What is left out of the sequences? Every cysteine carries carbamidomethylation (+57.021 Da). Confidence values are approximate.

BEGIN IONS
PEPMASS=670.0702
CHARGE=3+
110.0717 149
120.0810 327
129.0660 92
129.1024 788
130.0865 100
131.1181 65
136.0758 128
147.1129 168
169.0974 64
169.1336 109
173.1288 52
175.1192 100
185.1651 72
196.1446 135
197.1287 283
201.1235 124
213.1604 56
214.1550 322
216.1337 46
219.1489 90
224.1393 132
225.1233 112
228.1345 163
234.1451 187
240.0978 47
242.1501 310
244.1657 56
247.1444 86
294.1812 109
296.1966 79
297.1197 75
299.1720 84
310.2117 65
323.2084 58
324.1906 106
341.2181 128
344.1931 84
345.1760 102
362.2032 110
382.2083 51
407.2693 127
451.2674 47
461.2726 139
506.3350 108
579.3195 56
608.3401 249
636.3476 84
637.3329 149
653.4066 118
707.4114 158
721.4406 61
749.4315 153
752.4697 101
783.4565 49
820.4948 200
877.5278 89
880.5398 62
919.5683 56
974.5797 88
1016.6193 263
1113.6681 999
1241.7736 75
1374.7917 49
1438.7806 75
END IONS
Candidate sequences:
* QLVQQGLKPPVLVFVQSK, probability 99%
Mods: none | Elemental formula: C94H158N24O24 | Precursor error: +0.3 ppm | Intensity explained: 81% | Cleavages seen: 13 of 17 | Measured neutral mass: 2007.189 Da
Marked peaks:
F immonium	120.0810
y(1)-H2O	129.1024
y(1)-NH3	130.0865
y(1)	147.1129
int. PV-CO	169.1336
int. LV-CO	185.1651
int. PV	197.1287
int. LV	213.1604
a(2)	214.1550
y(2)-H2O	216.1337
int. VF-CO	219.1489
b(2)-H2O	224.1393
b(2)-NH3	225.1233
int. VQ	228.1345
y(2)	234.1451
b(2)	242.1501
int. VF	247.1444
int. PPV	294.1812
int. QGL	299.1720
int. PVL	310.2117
b(3)-H2O	323.2084
b(3)-NH3	324.1906
b(3)	341.2181
y(3)-H2O	344.1931
y(3)-NH3	345.1760
y(3)	362.2032
b(4)-H2O	451.2674
y(4)	461.2726
int. PPVLV	506.3350
b(5)-H2O	579.3195
y(5)	608.3401
b(6)-H2O	636.3476
b(6)-NH3	637.3329
int. PPVLVF	653.4066
y(6)	707.4114
b(7)-H2O	749.4315
y(7)	820.4948
b(8)-H2O	877.5278
y(8)	919.5683
b(9)-H2O	974.5797
y(9)	1016.6193
y(10)	1113.6681
y(11)	1241.7736

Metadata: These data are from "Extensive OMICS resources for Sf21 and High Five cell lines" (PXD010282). The study's record names Spodoptera frugiperda and Trichoplusia ni. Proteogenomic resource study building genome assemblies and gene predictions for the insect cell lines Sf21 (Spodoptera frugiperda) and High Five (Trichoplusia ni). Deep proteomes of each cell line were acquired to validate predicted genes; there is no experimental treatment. Recorded for this sample: strain: Sf21; material: cells; extract: tryptic peptides, high pH reversed-phase prefractionated; method: MaxQuant Andromeda peak list, HCD FTMS. Digestion: trypsin. Note that fragments of known charge are reported as if singly charged.